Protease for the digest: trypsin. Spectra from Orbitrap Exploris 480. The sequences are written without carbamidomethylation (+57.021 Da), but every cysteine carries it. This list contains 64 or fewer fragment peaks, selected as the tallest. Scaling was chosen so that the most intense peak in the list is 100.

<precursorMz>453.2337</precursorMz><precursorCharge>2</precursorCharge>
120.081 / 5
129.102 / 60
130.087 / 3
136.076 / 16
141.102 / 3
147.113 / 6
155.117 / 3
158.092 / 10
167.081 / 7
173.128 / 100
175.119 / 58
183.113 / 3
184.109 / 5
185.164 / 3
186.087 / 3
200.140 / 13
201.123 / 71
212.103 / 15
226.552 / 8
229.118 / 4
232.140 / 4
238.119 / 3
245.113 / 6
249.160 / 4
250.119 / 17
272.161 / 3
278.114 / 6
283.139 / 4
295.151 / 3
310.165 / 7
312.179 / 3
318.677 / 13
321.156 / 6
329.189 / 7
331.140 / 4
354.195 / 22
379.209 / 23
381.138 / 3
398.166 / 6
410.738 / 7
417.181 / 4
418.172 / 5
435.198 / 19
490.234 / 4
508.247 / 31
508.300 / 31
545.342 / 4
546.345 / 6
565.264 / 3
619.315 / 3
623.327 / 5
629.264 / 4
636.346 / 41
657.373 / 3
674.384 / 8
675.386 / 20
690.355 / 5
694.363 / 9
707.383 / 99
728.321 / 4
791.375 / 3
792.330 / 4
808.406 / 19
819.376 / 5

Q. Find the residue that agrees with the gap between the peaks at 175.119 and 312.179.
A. Observed difference: 137.060. Matching residue: histidine (H). Residue mass: 137.059.

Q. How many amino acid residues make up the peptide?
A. Its length is 8 residues.

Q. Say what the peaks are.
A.
mz,ion
175.119,y1
312.179,y2
508.300,y4
623.327,y5
694.363,y6
808.406,y7
212.103,b2
283.139,b3
398.166,b4
158.092,y1-NH3
295.151,y2-NH3
791.375,y7-NH3
381.138,b4-NH3
184.109,a2

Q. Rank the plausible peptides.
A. {"PNADPVHR": "almost certain, 99%"}